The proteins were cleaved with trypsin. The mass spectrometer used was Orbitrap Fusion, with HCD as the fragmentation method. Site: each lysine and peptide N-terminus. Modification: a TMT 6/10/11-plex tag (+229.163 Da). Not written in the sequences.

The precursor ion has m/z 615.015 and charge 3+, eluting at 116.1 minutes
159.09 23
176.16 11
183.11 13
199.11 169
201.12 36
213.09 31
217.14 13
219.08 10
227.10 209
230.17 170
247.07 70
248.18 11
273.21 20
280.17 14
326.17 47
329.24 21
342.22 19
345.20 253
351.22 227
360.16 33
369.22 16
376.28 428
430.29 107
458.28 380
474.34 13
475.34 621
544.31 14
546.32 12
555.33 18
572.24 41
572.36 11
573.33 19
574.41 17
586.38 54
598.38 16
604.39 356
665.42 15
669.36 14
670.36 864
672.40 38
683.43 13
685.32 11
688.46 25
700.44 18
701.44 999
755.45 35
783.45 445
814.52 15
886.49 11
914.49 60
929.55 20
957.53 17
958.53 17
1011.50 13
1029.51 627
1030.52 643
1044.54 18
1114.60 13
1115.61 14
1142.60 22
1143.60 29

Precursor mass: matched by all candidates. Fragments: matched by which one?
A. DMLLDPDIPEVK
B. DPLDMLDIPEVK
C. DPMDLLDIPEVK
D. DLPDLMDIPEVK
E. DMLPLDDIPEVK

DLPDLMDIPEVK, labeled D. For the b and y ions, the match counts are 11 for A, 13 for B, 11 for C, 15 for D and 11 for E.

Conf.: near certain, 99%
Ion assignments: 376.28 y1+, 475.34 y2+, 604.39 y3+, 701.44 y4+, 351.22 y4++, 814.52 y5+, 929.55 y6+, 345.20 b1+, 458.28 b2+, 555.33 b3+, 670.36 b4+, 783.45 b5+, 914.49 b6+, 1029.51 b7+, 1142.60 b8+, 586.38 y3-H2O+, 683.43 y4-H2O+, 342.22 y4-H2O++, 1011.50 b7-H2O+, 430.29 a2+, 755.45 a5+, 886.49 a6+, 1114.60 a8+, 199.11 int. PE-CO, 213.09 int. PD, 219.08 int. MD-CO, 227.10 int. PE, 247.07 int. MD, 326.17 int. LPD, 360.16 int. DLM, 572.24 int. PDLMD, 685.32 int. PDLMDI, 230.17 cleaved tag, 1030.52 b7+ isotope, 1115.61 a8+ isotope, 1143.60 b8+ isotope